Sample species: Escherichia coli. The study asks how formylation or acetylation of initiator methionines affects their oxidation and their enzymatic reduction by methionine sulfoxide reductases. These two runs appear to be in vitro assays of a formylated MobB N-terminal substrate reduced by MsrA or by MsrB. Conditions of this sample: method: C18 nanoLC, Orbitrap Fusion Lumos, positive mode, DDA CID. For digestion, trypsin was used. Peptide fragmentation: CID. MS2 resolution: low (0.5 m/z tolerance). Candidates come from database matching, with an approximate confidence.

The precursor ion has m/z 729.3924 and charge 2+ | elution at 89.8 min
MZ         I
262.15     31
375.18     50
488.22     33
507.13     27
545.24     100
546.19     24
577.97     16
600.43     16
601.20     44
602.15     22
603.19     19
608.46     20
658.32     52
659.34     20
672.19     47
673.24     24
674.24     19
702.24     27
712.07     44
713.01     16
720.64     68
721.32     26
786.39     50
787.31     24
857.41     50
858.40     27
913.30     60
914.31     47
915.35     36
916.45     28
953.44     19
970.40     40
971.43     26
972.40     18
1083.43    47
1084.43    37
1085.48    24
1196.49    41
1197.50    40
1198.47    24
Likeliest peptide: (-17.03)-QM(+15.99)TQLAQLGLLSR (99%)
Modifications: cyclisation to pyroglutamate on the N-terminus and oxidation on M2
Chemical formula: C62H108N18O20S
Mass error: -0.4 ppm
Bonds covered: 8 of 12
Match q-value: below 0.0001
Protein match: Uronate isomerase (uxaC, Q8XAI7)
Species: Escherichia coli
Fragment assignments:
| m/z | ion |
|---|---|
| 262.15 | y2 |
| 375.18 | y3 |
| 488.22 | y4 |
| 545.24 | y5 |
| 546.19 | y5 isotope |
| 600.43 | y11^2 |
| 601.20 | b5 |
| 602.15 | b5 isotope |
| 658.32 | y6 |
| 659.34 | y6 isotope |
| 672.19 | b6 |
| 673.24 | b6 isotope |
| 720.64 | p-H2O^2 |
| 721.32 | p-NH3^2 |
| 786.39 | y7 |
| 787.31 | y7 isotope |
| 857.41 | y8 |
| 858.40 | y8 isotope |
| 913.30 | b8 |
| 953.44 | y9-NH3 or b9-NH3 |
| 970.40 | b9 or y9 |
| 1083.43 | b10 |
| 1084.43 | b10 isotope |
| 1196.49 | b11 |